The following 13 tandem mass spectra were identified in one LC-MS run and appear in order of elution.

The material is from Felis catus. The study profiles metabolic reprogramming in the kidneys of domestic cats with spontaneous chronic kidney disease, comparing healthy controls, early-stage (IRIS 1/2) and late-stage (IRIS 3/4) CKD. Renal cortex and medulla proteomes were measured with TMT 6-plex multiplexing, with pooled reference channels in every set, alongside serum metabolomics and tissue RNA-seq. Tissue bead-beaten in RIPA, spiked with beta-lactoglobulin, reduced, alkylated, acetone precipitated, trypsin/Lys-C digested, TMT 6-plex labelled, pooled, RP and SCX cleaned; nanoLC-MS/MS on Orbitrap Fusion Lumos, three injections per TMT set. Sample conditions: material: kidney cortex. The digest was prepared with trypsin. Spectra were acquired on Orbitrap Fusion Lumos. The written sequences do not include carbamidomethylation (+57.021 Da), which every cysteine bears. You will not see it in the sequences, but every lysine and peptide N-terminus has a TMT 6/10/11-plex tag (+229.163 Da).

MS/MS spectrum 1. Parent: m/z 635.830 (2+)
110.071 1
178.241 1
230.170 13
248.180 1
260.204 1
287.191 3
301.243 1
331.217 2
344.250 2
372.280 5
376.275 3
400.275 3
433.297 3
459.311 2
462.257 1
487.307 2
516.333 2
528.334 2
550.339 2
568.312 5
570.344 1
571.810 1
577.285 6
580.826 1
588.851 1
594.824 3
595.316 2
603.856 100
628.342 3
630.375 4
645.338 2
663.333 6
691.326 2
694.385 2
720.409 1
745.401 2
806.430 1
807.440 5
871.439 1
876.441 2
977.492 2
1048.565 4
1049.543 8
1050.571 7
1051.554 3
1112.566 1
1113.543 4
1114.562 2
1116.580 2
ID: TMDNM(ox)GK (90%)
Organism: Felis catus
Assignments:
- y1, 376.275
- y2, 433.297
- b1, 331.217
- b2, 462.257
- b3, 577.285
- b4, 691.326
- y3-CH4SO, 516.333
- y4-CH4SO, 630.375
- y5-CH4SO, 745.401
- y6-CH4SO, 876.441
- a4, 663.333
- intact tag, 230.170

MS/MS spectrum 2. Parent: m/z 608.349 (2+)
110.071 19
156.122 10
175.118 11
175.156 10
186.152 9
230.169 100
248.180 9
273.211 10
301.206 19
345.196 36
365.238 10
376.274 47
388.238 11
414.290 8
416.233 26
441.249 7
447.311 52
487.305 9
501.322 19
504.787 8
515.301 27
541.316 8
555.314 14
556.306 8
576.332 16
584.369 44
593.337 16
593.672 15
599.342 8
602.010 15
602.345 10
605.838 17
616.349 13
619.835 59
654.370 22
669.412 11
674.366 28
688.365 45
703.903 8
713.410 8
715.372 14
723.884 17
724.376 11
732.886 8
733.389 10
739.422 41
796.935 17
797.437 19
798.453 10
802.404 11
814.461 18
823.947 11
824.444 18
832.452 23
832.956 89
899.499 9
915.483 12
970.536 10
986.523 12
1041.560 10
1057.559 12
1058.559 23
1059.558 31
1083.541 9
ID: ALSPAETAAR (90%)
Organism: Felis catus
Assignments:
- y1, 175.118
- y7, 715.372
- y8, 802.404
- y9, 915.483
- b1, 301.206
- b2, 414.290
- b3, 501.322
- b5, 669.412
- b6, 798.453
- b7, 899.499
- b8, 970.536
- a1, 273.211
- p-H2O²⁺, 599.342
- intact tag, 230.169

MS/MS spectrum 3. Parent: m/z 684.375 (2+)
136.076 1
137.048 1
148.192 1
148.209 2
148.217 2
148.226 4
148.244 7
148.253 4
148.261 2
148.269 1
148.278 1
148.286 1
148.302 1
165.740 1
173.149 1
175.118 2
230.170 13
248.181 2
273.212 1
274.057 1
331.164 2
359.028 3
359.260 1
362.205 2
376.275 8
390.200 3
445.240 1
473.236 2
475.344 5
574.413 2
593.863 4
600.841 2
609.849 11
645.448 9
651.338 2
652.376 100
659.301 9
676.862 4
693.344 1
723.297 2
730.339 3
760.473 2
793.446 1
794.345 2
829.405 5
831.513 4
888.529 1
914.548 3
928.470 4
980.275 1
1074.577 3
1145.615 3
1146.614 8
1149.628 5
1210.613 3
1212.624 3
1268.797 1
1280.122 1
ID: CM(ox)ADAVVK (90%)
Organism: Felis catus
Assignments:
- y1, 376.275
- y2, 475.344
- y3, 574.413
- y4, 645.448
- y5, 760.473
- y6, 831.513
- b1, 390.200
- b4, 723.297
- y7-CH4SO, 914.548
- b2-CH4SO, 473.236
- b4-CH4SO, 659.301
- b5-CH4SO, 730.339
- b6-CH4SO, 829.405
- b7-CH4SO, 928.470
- a1, 362.205
- p-CH4SO²⁺, 652.376
- intact tag, 230.170

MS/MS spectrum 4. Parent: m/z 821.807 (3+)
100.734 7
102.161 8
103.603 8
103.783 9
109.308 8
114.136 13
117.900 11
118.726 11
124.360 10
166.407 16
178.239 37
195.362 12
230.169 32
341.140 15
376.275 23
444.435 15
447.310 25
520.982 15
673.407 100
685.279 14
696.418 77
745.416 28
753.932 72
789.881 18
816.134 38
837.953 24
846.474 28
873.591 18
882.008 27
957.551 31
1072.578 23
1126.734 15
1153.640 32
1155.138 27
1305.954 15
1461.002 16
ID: RPLRPQVVTDDGQVPEAK (90%)
Organism: Felis catus
Assignments:
- y1, 376.275
- y2, 447.310
- y4, 673.407
- y7, 957.551
- y8, 1072.578
- b10²⁺, 696.418
- b11²⁺, 753.932
- b13²⁺, 846.474
- b11-NH3²⁺, 745.416
- b13-NH3²⁺, 837.953
- p-NH3³⁺, 816.134
- intact tag, 230.169

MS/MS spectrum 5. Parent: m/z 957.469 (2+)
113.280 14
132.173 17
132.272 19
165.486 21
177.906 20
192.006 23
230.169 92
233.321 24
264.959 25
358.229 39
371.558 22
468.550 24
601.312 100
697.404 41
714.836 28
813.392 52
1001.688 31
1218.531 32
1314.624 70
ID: QQDPDASMDSYAK (90%)
Assignments:
- y4, 697.404
- y11²⁺, 714.836
- b1, 358.229
- b3, 601.312
- b5, 813.392
- intact tag, 230.169

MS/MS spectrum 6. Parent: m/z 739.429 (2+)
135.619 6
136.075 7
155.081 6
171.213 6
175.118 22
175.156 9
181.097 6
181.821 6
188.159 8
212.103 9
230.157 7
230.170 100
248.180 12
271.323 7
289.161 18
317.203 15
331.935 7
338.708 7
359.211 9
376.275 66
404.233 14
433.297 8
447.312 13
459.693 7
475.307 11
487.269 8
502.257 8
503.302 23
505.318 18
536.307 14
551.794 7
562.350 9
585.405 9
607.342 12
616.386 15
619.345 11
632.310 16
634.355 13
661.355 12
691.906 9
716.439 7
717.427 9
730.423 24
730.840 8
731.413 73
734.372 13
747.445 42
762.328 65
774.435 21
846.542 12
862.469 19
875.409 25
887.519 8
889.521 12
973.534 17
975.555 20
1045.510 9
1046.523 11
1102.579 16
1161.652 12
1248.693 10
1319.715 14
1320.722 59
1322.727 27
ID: SSVLDLEEK (99%)
Organism: Felis catus
Assignments:
- y1, 376.275
- y2, 505.318
- y3, 634.355
- y4, 747.445
- y5, 862.469
- y6, 975.555
- y8, 1161.652
- b1, 317.203
- b2, 404.233
- b3, 503.302
- b4, 616.386
- b5, 731.413
- b7, 973.534
- b8, 1102.579
- a3, 475.307
- p-H2O²⁺, 730.423
- intact tag, 230.170

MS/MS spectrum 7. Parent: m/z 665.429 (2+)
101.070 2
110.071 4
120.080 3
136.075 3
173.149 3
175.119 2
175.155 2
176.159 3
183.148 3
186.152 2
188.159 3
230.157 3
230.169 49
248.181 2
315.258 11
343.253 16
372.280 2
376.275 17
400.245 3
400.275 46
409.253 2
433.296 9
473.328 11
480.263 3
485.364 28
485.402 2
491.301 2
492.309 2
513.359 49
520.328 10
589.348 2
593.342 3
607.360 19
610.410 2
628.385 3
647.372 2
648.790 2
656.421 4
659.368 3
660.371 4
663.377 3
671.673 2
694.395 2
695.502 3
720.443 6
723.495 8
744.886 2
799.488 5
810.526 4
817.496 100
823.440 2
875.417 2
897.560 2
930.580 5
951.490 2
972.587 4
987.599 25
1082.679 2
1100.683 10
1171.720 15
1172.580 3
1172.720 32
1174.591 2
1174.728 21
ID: LGLPLSSGK (99%)
Assignments:
- y1, 376.275
- y2, 433.296
- y3, 520.328
- y4, 607.360
- y5, 720.443
- y6, 817.496
- y6²⁺, 409.253
- y7, 930.580
- y8, 987.599
- b1, 343.253
- b2, 400.275
- b3, 513.359
- b4, 610.410
- b5, 723.495
- b6, 810.526
- b7, 897.560
- y4-H2O, 589.348
- y6-H2O, 799.488
- y6-H2O²⁺, 400.245
- a1, 315.258
- a2, 372.280
- a3, 485.364
- a5, 695.502
- p-H2O²⁺, 656.421
- intact tag, 230.169

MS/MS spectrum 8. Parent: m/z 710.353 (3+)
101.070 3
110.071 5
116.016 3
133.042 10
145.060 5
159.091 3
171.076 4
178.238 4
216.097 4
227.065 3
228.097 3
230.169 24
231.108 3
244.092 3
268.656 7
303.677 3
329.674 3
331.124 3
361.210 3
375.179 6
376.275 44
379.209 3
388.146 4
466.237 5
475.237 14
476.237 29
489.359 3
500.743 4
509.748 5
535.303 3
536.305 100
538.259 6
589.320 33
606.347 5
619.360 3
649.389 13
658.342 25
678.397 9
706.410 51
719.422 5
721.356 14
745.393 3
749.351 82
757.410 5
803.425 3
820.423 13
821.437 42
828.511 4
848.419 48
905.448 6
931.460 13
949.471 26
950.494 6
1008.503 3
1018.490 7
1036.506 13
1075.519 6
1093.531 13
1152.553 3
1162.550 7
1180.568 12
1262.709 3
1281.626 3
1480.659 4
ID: MDLCVTSGSQDGLCK (99%)
Organism: Felis catus
Assignments:
- y1, 376.275
- y2, 536.305
- y2²⁺, 268.656
- y3, 649.389
- y4, 706.410
- y5, 821.437
- y10, 1281.626
- b1, 361.210
- b2, 476.237
- b3, 589.320
- b4, 749.351
- b5, 848.419
- b6, 949.471
- b7, 1036.506
- b12, 1480.659
- y5-H2O, 803.425
- b6-H2O, 931.460
- b7-H2O, 1018.490
- b8-H2O, 1075.519
- b9-H2O, 1162.550
- a4, 721.356
- a5, 820.423
- a7, 1008.503
- internal-SG, 145.060
- internal-SQ, 216.097
- internal-QD, 244.092
- internal-SQD, 331.124
- internal-GSQD, 388.146
- immonium Q, 101.070
- immonium C(cam), 133.042
- intact tag, 230.169

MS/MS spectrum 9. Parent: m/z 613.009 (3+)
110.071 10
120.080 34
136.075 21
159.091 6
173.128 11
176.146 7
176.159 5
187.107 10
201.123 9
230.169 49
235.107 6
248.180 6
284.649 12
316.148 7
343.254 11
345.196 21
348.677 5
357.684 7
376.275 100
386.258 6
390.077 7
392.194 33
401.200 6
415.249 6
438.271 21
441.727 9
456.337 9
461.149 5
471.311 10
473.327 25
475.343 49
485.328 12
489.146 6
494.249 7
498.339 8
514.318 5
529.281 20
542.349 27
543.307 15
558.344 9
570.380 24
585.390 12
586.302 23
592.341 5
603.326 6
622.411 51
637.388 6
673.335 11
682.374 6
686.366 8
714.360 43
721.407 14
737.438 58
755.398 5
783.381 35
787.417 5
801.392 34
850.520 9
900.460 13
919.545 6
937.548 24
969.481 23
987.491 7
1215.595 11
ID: DPSGQSVSLDFVK (99%)
Organism: Felis catus
Assignments:
- y1, 376.275
- y2, 475.343
- y3, 622.411
- y4, 737.438
- y5, 850.520
- y6, 937.548
- b1, 345.196
- b3, 529.281
- b4, 586.302
- b5, 714.360
- b6, 801.392
- b7, 900.460
- b8, 987.491
- b10, 1215.595
- y6-H2O, 919.545
- b6-H2O, 783.381
- b8-H2O, 969.481
- a5, 686.366
- internal-SL-CO, 173.128
- internal-SV, 187.107
- internal-SL, 201.123
- internal-SLD, 316.148
- immonium F, 120.080
- intact tag, 230.169

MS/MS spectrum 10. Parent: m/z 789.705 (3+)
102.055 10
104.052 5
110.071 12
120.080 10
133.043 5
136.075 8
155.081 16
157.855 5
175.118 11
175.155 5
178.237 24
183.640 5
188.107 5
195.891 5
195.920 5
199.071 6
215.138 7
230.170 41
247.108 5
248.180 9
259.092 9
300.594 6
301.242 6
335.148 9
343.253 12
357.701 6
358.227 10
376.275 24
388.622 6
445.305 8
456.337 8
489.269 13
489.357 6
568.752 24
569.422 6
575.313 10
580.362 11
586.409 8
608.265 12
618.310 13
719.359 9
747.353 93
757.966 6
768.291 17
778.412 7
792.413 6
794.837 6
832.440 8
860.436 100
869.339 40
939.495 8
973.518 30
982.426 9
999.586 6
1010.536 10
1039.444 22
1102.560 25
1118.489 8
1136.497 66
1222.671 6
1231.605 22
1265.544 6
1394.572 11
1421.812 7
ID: QMEELIEEPGLTCCICR (99%)
Organism: Felis catus
Assignments:
- y1, 175.118
- y2, 335.148
- y4, 608.265
- y5, 768.291
- y6, 869.339
- y7, 982.426
- y8, 1039.444
- y9, 1136.497
- y9²⁺, 568.752
- y10, 1265.544
- y11, 1394.572
- b1, 358.227
- b2, 489.269
- b3, 618.310
- b4, 747.353
- b5, 860.436
- b6, 973.518
- b7, 1102.560
- b8, 1231.605
- y9-H2O, 1118.489
- a4, 719.359
- a5, 832.440
- internal-PG, 155.081
- internal-LT, 215.138
- internal-EE, 259.092
- immonium E, 102.055
- immonium M, 104.052
- immonium C(cam), 133.043
- intact tag, 230.170

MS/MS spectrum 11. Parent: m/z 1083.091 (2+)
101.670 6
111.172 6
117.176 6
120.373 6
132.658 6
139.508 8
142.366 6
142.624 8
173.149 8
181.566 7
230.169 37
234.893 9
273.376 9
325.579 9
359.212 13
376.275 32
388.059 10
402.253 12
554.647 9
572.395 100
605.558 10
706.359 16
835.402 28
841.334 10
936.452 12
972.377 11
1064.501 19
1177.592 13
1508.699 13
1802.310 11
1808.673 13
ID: EAFEETQLTSLDPVK (99%)
Organism: Felis catus
Assignments:
- y1, 376.275
- y3, 572.395
- b1, 359.212
- b4, 706.359
- b5, 835.402
- b6, 936.452
- b7, 1064.501
- b8, 1177.592
- a2, 402.253
- intact tag, 230.169

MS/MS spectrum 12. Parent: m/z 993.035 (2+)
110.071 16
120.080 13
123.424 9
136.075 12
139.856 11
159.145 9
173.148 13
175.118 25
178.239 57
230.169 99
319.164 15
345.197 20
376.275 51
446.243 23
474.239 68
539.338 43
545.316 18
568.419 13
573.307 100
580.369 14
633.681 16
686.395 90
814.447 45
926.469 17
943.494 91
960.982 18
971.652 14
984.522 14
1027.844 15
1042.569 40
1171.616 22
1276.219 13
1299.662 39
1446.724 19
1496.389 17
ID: DEVIQEVQEFYK (99%)
Organism: Felis catus
Assignments:
- y1, 376.275
- y2, 539.338
- y7, 1171.616
- b1, 345.197
- b2, 474.239
- b3, 573.307
- b4, 686.395
- b5, 814.447
- b6, 943.494
- b7, 1042.569
- b9, 1299.662
- b10, 1446.724
- b6-NH3, 926.469
- a2, 446.243
- a3, 545.316
- p-NH3²⁺, 984.522
- immonium F, 120.080
- immonium Y, 136.075
- intact tag, 230.169

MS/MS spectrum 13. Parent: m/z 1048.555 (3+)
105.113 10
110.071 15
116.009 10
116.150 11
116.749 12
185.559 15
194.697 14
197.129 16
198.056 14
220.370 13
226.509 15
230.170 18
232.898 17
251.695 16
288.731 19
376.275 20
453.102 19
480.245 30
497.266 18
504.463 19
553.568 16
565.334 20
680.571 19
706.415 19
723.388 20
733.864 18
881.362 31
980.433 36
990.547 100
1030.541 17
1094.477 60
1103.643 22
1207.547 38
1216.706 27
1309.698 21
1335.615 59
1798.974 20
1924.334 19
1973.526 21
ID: DDCFNVNIQPPVGELLLPVAMSEK (90%)
Organism: Felis catus
Assignments:
- y1, 376.275
- y4, 723.388
- y7, 990.547
- y9, 1216.706
- b5, 881.362
- b6, 980.433
- b7, 1094.477
- b8, 1207.547
- b9, 1335.615
- internal-PV, 197.129
- internal-PPVGE, 480.245
- intact tag, 230.170